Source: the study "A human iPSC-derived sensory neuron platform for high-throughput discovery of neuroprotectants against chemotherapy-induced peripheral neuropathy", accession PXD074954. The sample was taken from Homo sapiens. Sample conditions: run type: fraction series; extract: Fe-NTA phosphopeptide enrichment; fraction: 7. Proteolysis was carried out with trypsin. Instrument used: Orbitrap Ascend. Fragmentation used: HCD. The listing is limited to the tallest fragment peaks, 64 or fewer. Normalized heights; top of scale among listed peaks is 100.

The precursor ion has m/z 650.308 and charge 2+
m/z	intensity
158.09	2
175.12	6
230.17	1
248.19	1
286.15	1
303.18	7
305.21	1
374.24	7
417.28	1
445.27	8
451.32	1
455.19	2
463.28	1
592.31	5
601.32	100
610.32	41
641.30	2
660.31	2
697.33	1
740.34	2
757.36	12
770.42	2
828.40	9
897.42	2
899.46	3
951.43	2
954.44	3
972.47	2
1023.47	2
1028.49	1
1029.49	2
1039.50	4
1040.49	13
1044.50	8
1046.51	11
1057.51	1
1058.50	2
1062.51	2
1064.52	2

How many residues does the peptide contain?
Residue count: 9.

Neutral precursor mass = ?
1298.601 Da, calculated as (m/z − 1.00728) × 2.

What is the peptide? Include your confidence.
[+304.2071]-S[+79.9663]APPMEGAR (prob. 0.99)

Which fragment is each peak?
y1-NH3 158.09, y1 175.12, y3-NH3 286.15, y3 303.18, cleaved tag 305.21, b2-H3PO4 445.27, internal PPME 455.19, precursor-H3PO4(2+) 601.32, precursor-H2O(2+) 641.30, y6 660.31, y7-NH3 740.34, y7 757.36, b5-H3PO4 770.42, y8 828.40, b6-H3PO4 899.46

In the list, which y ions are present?
y1, y3, y6, y7 and y8.